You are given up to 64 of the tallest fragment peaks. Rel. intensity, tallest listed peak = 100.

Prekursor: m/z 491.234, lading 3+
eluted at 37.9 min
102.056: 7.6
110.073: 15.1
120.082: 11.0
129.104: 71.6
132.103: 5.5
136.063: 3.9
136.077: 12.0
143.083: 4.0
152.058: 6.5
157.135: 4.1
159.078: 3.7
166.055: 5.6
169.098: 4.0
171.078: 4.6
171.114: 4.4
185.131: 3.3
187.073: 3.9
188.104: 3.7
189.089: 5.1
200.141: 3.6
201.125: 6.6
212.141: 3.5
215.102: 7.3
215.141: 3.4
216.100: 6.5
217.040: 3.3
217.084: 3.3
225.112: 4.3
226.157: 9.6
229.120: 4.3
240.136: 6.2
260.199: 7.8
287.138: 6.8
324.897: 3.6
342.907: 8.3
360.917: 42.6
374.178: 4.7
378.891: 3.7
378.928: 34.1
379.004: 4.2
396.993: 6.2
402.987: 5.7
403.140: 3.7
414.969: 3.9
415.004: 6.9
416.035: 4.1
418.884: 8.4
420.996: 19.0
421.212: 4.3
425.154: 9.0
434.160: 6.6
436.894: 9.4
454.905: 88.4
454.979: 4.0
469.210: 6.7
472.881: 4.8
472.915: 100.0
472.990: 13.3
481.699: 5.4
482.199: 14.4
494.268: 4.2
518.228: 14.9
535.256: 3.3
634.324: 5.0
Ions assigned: 132.103 = y1+ +L, 260.199 = y2+ +K, 494.268 = y4+ +SM[Oxidation], 421.212 = b3+ +KEY, 535.256 = b4+ +N, 634.324 = b5+ +V, 240.136 = b2-H2O+, 518.228 = b4-NH3+, 102.056 = imm. E, 136.077 = imm. Y
Shortlist:
#1 KEYNVNDDSM[Oxidation]KL | 0.90
Calculated mass: 1470.6661 Da; Explained intensity: 10%; Bond coverage: 6 of 11; From protein: Helicase-like transcription factor (HLTF, Q14527); Position in protein: 330-341; Observed mass: 1470.680 Da; Residues whose order the peaks leave open: K1-Y3, N6-D8, S9-M10

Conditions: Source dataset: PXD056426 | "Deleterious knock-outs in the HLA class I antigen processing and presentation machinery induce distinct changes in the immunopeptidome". The sample was sourced from Homo sapiens. Conditions of this sample: strain: HAP1; material: cultured cells; extract: HLA class I immunopeptides (W6/32 immunoprecipitation). Undigested sample; no protease applied. Instrument and fragmentation method: Q Exactive HF, HCD.